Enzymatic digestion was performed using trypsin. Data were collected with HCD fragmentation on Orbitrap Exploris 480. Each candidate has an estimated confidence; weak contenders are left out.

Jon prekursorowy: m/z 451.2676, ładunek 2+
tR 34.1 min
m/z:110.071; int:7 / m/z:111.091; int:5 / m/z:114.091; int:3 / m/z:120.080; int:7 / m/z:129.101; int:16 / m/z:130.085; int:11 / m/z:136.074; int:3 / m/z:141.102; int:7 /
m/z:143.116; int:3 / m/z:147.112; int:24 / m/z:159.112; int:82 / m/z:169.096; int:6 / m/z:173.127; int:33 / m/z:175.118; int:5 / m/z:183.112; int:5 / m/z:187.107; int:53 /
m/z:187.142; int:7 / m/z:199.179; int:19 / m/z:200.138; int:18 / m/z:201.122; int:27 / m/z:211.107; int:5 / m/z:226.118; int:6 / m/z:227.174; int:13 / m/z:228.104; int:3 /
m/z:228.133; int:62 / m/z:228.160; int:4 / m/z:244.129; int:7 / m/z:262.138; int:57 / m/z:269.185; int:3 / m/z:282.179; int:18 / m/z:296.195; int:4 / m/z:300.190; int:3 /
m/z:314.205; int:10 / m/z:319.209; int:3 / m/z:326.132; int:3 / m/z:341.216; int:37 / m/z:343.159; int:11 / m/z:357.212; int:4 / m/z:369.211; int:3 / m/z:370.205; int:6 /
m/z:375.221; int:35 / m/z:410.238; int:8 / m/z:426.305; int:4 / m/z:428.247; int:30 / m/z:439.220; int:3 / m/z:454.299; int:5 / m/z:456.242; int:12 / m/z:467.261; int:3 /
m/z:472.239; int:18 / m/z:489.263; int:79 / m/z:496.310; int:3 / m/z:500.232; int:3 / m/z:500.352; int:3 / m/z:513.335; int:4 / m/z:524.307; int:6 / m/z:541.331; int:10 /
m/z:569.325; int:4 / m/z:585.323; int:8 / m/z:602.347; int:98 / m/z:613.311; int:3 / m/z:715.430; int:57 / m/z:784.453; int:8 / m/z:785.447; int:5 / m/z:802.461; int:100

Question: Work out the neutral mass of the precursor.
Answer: Neutral mass: 900.521 Da; formula: (m/z − 1.00728) × 2.

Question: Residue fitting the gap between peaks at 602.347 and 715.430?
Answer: Here the gap is 113.083, a match for leucine or isoleucine (L/I) with its residue mass of 113.084.

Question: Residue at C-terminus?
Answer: Lysine, written K.

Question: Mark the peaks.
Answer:
802.461 → y7
602.347 → y5
159.112 → a2
489.263 → y4
228.133 → internal IN
715.430 → y6
262.138 → y2
187.107 → b2
341.216 → internal IIN
375.221 → y3
173.127 → internal SI-CO
428.247 → internal SIIN
201.122 → internal SI
147.112 → y1
199.179 → internal II-CO
200.138 → internal IN-CO
282.179 → b3-H2O
472.239 → y4-NH3
129.101 → y1-H2O
227.174 → internal II
456.242 → internal INID
130.085 → y1-NH3
343.159 → internal NID
314.205 → internal SII
784.453 → y7-H2O
585.323 → y5-NH3
244.129 → y2-H2O
169.096 → b2-H2O
183.112 → internal SI-H2O
454.299 → internal IINI
296.195 → internal SII-H2O
357.212 → y3-H2O
300.190 → b3

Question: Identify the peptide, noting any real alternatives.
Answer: VSIINIDK [near certain, 99%]

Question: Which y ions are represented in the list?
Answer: y1, y2, y3, y4, y5, y6 and y7.